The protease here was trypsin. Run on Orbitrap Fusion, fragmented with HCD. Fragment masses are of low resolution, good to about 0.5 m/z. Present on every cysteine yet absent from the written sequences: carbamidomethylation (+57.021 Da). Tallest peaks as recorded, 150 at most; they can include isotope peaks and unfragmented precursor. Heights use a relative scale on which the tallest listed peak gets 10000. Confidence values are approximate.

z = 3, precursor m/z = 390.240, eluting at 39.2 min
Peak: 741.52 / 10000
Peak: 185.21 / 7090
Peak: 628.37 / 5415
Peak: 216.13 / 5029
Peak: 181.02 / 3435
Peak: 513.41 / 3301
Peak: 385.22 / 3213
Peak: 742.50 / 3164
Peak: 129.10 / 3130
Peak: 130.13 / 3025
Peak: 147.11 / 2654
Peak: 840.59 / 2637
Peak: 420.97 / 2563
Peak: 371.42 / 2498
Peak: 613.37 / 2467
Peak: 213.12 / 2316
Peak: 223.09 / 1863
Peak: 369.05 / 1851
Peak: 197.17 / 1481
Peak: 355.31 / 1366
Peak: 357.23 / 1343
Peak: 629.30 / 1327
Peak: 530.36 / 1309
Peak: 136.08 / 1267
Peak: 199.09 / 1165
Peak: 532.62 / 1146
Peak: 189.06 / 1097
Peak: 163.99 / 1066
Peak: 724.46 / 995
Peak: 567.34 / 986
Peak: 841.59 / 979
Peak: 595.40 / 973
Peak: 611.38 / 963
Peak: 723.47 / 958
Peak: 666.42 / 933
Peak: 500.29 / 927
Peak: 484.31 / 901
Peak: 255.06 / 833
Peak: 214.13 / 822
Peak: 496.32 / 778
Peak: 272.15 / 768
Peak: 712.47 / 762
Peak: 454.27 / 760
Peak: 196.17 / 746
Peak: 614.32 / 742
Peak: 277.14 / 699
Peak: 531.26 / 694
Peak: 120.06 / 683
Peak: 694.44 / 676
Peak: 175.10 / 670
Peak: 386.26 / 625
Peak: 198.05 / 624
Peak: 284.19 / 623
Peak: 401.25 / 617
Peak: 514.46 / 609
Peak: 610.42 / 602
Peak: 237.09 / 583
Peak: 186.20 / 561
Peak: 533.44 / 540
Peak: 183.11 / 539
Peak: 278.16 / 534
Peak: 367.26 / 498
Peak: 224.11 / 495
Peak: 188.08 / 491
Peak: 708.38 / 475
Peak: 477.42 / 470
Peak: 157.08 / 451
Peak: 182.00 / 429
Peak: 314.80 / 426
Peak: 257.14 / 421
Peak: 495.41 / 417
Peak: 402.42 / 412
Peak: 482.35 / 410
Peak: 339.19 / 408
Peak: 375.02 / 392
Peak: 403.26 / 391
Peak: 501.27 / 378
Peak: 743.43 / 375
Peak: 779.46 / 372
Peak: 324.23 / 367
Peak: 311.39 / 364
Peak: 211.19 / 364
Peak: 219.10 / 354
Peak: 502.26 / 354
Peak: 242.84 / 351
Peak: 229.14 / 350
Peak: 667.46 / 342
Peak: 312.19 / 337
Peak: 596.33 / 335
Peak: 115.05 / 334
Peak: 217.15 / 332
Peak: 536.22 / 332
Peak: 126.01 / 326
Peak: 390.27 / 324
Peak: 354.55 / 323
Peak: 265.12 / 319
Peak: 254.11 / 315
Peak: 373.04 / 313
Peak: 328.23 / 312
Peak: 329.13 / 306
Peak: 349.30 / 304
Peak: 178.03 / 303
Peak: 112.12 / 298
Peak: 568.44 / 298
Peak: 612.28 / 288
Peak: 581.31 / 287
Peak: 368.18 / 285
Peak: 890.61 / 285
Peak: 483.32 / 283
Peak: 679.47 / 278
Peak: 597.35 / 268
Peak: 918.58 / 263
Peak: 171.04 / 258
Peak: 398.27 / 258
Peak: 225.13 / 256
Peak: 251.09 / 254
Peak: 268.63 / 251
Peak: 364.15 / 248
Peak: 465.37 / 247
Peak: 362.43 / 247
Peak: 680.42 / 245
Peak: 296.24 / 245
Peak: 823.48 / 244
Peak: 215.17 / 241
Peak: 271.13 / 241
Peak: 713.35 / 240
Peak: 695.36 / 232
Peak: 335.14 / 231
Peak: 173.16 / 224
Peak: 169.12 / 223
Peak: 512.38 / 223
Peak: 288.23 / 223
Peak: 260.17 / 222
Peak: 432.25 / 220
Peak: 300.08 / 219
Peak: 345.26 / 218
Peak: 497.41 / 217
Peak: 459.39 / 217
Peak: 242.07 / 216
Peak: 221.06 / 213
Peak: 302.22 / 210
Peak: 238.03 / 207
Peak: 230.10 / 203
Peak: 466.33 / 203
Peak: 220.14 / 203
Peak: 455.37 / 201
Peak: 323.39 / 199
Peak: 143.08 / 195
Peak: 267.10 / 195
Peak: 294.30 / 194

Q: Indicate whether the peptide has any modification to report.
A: Negative.

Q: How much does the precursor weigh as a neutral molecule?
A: Neutral mass: 1167.698 Da; formula: (m/z − 1.00728) × 3.

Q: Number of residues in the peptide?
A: Its length is 10 residues.

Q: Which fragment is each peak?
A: y1-H2O (129.10), y1 (147.11), b2-NH3 (199.09), b2 (216.13), y3 (357.23), y6++ (371.42), y7++ (420.97), y4 (513.41), y4 isotope (514.46), y5-NH3 (611.38), y5-NH3 isotope (612.28), y5 (628.37), y5 isotope (629.30), y6-H2O (723.47), y6-NH3 (724.46), y6 (741.52), y6 isotope (742.50), y7 (840.59), y7 isotope (841.59)

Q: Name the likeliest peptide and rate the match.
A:
  SQIVLDRPIK - secure, 99%

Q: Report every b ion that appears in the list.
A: b2.